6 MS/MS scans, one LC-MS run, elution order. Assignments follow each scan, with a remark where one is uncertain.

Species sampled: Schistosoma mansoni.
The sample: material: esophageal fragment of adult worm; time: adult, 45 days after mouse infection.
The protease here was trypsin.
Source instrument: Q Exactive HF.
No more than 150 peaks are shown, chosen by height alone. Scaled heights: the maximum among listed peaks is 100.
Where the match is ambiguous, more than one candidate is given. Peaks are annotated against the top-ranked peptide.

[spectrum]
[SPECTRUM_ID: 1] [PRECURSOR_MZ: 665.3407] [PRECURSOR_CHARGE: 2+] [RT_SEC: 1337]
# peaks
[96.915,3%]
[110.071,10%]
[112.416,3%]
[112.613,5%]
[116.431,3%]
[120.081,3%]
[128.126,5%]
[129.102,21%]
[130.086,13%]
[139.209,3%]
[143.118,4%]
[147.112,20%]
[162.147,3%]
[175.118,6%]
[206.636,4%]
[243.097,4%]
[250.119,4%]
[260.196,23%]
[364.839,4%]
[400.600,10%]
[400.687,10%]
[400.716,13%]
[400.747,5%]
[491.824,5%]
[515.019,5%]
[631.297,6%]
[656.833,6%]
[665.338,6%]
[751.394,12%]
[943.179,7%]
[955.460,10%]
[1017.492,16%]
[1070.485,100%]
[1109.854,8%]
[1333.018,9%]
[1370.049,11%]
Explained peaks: y1 147.112; y2 260.196; y6 751.394; y8 1017.492; b9 955.460; b10 1070.485; y1-H2O 129.102; y1-NH3 130.086; prec-NH3++ 656.833; prec++ 665.338; imm H 110.071
Best candidate: AAGIHEPEKDIK and a sodium ion in place of a proton (+21.982 Da), position not fixed by the fragments
Match probability: 0.40
Alternative assignments: something unlisted (confidence 0.60)

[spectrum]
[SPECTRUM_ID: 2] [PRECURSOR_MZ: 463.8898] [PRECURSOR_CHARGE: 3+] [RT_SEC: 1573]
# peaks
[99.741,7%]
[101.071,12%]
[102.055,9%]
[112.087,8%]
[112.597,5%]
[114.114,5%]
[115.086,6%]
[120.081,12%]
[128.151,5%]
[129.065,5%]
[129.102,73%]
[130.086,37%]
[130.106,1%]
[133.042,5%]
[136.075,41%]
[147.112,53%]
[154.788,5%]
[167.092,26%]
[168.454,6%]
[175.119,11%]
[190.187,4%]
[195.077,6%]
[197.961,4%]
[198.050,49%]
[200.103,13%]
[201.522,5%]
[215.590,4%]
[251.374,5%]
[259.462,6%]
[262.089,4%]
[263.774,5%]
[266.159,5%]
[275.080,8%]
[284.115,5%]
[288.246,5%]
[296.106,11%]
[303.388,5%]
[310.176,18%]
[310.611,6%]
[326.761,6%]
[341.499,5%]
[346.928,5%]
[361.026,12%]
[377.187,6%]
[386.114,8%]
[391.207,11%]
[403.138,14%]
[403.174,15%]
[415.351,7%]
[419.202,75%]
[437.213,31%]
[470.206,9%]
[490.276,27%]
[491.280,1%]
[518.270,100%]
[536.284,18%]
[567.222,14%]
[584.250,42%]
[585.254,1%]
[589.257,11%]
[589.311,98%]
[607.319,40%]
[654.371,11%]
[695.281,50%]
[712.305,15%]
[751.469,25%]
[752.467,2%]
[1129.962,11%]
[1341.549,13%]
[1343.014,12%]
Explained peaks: y1 147.112; y2 310.176; y3 470.206; y4 584.250; y5 712.305; b3 437.213; b4 536.284; b5 607.319; y1-H2O 129.102; y1-NH3 130.086; y4-NH3 567.222; y4-NH3++ 284.115; y5-NH3 695.281; b3-H2O 419.202; b4-H2O 518.270; b5-H2O 589.311; int AQ 200.103; int NC[Carbamidomethyl] 275.080; int QNC[Carbamidomethyl] 403.138; imm Q 101.071; imm E 102.055; imm C(cam) 133.042; imm Y 136.075; y1-H2O M+1 130.106; y4 M+1 585.254
Best candidate: [Carbamidomethyl]-EIHVAAQNC[Carbamidomethyl]YK
Match probability: 0.55
Alternative assignments: EIH[Carbamidomethyl]VAAQNC[Carbamidomethyl]YK (confidence 0.15); something unlisted (confidence 0.30)
The fragments leave the site open.

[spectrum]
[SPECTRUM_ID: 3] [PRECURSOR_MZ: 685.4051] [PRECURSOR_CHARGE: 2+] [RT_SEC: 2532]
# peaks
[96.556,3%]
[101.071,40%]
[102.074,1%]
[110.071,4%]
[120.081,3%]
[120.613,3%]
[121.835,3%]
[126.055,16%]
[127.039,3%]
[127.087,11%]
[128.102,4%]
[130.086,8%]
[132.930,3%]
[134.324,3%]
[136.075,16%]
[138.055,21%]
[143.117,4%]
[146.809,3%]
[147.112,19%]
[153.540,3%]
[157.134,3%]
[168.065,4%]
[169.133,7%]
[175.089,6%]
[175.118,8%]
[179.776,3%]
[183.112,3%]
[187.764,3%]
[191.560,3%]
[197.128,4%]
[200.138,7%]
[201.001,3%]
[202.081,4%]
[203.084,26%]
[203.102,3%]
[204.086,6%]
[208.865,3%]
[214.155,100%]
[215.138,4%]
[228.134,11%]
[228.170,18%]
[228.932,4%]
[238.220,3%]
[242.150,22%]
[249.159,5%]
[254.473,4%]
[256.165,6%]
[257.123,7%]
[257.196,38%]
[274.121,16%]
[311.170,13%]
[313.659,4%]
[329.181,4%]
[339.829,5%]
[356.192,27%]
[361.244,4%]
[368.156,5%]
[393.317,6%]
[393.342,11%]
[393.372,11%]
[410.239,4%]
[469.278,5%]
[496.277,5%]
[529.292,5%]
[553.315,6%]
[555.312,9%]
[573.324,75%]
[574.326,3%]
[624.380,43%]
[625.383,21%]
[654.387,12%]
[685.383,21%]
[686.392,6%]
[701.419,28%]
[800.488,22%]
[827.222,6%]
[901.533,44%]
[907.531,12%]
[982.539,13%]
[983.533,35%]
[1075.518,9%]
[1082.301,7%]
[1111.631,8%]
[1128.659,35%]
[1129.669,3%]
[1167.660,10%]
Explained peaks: y1 147.112; y3 361.244; y5 573.324; y6 701.419; y7 800.488; y8 901.533; y10 1128.659; b2 242.150; b3 356.192; b4 469.278; y1-NH3 130.086; y5-H2O 555.312; y10-NH3 1111.631; b9-H2O++ 496.277; a1 101.071; a2 214.155; int LT-H2O 197.128; int LN-CO 200.138; int LT 215.138; int LN 228.134; int VK 228.170; int NLT-H2O 311.170; int NLT 329.181; a1 M+1 102.074; y5 M+1 574.326; y10 M+1 1129.669
Best candidate: [Carbamidomethyl]-ALNLTVKPDTLK
Match probability: 0.65
Alternative assignments: something unlisted (confidence 0.35)

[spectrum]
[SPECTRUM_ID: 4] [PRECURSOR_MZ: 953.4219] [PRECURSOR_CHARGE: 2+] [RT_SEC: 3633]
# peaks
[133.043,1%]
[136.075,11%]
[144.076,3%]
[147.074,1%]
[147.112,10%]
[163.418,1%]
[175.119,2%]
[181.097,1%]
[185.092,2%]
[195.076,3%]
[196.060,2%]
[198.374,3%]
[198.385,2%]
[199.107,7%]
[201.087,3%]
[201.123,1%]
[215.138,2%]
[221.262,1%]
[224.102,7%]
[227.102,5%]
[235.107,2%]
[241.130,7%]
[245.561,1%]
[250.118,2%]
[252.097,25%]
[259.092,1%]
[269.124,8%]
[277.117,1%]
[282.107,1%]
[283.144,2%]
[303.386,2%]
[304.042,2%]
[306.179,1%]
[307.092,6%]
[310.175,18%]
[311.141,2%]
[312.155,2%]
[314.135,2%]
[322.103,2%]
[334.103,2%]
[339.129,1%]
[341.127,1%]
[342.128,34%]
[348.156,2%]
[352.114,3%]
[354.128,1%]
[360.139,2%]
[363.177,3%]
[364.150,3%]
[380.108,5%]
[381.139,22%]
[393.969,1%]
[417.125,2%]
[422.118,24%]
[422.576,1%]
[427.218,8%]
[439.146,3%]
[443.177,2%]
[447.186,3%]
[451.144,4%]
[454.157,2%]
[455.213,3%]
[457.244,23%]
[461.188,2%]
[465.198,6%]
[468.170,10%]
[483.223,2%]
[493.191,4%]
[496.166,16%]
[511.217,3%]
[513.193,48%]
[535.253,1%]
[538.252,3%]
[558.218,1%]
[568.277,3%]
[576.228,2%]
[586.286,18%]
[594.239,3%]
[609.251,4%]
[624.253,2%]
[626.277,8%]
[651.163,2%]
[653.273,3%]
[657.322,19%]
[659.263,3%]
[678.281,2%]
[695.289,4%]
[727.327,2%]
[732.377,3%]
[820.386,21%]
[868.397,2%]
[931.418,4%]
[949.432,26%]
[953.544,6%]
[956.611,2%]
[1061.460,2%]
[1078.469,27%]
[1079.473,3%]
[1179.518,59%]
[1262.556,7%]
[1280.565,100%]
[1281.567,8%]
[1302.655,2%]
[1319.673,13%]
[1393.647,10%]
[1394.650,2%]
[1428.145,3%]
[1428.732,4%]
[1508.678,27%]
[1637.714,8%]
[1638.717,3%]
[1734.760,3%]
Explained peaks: y1 147.112; y2 310.175; y3 457.244; y4 586.286; y5 657.322; y6 820.386; y7 949.432; y8 1078.469; y9 1179.518; y10 1280.565; y11 1393.647; y12 1508.678; y13 1637.714; y14 1734.760; b2 269.124; b4 513.193; b5 626.277; b6 727.327; y4-H2O 568.277; y7-H2O 931.418; y10-H2O 1262.556; b2-NH3 252.097; b3-NH3 381.139; b4-NH3 496.166; b5-NH3 609.251; a1 144.076; a2 241.130; int PE-CO 199.107; int AE 201.087; int IT 215.138; int PE 227.102; int YA 235.107; int EE 259.092; int EF 277.117; int FY-CO 283.144; int FY 311.141; int PED 342.128; int AEF 348.156; int TEE 360.139; int EYA 364.150; int PEDI 455.213; int TTEE 461.188; int EEYA 493.191; int YAEF 511.217; imm Y 136.075; y8 M+1 1079.473; y10 M+1 1281.567; y11 M+1 1394.650; y13 M+1 1638.717
Best candidate: [Carbamidomethyl]-NPEDITTEEYAEFYK
Match probability: 0.60
Alternative assignments: something unlisted (confidence 0.40)

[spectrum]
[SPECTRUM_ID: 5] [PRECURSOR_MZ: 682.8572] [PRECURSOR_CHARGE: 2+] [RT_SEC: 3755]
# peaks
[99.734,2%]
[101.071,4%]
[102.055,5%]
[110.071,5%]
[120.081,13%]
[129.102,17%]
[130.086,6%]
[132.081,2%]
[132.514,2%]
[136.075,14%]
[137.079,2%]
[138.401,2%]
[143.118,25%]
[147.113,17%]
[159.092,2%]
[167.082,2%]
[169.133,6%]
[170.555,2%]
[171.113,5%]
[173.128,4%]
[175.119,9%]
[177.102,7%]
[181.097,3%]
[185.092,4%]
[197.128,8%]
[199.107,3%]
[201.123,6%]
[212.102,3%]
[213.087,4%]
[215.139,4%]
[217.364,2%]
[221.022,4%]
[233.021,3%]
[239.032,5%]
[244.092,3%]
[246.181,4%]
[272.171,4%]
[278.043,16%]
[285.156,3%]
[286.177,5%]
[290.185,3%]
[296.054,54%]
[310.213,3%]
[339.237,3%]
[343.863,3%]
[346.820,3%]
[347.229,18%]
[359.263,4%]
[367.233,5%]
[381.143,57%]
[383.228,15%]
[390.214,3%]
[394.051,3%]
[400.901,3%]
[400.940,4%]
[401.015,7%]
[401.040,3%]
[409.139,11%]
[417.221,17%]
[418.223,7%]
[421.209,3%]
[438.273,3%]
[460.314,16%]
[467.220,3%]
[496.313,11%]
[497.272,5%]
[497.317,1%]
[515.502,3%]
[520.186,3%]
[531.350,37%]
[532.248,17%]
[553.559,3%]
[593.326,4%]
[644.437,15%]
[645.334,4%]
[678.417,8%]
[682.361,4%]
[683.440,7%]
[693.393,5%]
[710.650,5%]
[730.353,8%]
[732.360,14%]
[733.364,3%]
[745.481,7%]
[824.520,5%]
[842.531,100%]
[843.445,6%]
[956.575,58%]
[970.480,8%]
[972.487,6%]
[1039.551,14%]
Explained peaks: y1 147.113; y2 246.181; y3 347.229; y4 460.314; y5 531.350; y6 644.437; y7 745.481; y8 842.531; y9 956.575; b2 239.032; b3 296.054; b4 409.139; y1-H2O 129.102; y1-NH3 130.086; y8-H2O 824.520; b2-H2O 221.022; b3-H2O 278.043; a4 381.143; int GI-CO 143.118; int GI 171.113; int TV-CO 173.128; int PT-H2O 181.097; int TI-H2O 197.128; int PT 199.107; int TV 201.123; int NP 212.102; int TI 215.139; int GIN 285.156; int TIA 286.177; int PTIA 383.228; int PTIAL 496.313; int PTIAL M+1 497.317
Best candidate: C[Trioxidation]SGINPTIALTVK
Match probability: 0.85
Alternative assignments: something unlisted (confidence 0.15)
Molecular formula: C57H101N15O21S | Monoisotopic mass: 1363.7017 Da | Error: -1.4 ppm

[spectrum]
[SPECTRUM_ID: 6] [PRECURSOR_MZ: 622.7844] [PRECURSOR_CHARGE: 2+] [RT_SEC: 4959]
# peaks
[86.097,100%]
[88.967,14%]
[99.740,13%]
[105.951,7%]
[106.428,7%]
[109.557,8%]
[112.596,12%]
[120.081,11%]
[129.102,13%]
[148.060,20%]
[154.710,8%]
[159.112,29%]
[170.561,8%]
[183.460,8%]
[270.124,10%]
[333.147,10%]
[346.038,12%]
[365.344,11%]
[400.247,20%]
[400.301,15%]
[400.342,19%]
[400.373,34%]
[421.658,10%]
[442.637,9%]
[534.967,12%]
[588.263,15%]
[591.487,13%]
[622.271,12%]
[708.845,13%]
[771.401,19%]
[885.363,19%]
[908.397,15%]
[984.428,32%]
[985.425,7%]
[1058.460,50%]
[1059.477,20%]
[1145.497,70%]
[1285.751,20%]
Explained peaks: y1 148.060; y9 1058.460; y10 1145.497; b9 984.428; a2 159.112; imm L/I 86.097; imm F 120.081; b9 M+1 985.425
Best candidate: VSGDDLLFDIE with a sodium ion in place of a proton (+21.982 Da) (unlocalised)
Match probability: 0.90